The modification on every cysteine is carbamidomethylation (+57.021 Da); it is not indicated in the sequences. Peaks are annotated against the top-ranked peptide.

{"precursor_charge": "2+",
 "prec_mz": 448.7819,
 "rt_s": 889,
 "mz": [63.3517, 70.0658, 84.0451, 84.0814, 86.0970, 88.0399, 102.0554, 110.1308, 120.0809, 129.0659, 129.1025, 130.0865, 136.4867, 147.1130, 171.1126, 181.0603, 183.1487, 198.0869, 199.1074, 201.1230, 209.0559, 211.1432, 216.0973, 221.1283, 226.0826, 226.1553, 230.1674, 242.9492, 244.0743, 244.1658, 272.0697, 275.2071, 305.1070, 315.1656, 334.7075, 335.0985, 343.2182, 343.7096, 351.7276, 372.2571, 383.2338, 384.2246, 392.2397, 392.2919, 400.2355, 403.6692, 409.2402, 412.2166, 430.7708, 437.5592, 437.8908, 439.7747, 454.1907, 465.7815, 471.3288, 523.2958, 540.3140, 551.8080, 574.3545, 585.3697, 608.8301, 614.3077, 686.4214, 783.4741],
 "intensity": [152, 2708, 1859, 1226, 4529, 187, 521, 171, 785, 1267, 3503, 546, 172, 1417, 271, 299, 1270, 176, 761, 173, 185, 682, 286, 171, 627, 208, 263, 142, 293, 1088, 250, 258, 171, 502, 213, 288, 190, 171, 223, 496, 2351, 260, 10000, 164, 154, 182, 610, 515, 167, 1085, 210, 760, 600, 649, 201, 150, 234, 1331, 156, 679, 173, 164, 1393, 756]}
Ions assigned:
immonium P: 70.0658
immonium K-NH3: 84.0814
immonium L/I: 86.0970
y1-H2O: 129.1025
y1-NH3: 130.0865
y1: 147.1130
PT-CO internal: 171.1126
a2: 183.1487
TN-H2O internal: 198.0869
PT internal: 199.1074
b2: 211.1432
TN internal: 216.0973
y2-H2O: 226.1553
y2: 244.1658
TNV internal: 315.1656
y6-H2O++: 334.7075
y6++: 343.7096
y3: 372.2571
y7-H2O++: 383.2338
y7++: 392.2397
PTNV internal: 412.2166
parent-H2O++: 439.7747
y4: 471.3288
PTNVK internal: 540.3140
y5: 585.3697
y6: 686.4214
y7: 783.4741
Assignment: LPTNVKPK (confidence 99%)
Modified residues: none; Cleavages seen: 7 of 7; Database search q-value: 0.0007; Protein's organism: Psylliodes chrysocephalus

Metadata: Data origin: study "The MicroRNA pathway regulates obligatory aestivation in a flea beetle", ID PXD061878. Species: Psylliodes chrysocephalus. The sample: material: whole body, adult females (pool of 4). The sample was digested using trypsin. Instrument: Q Exactive; fragmentation: HCD.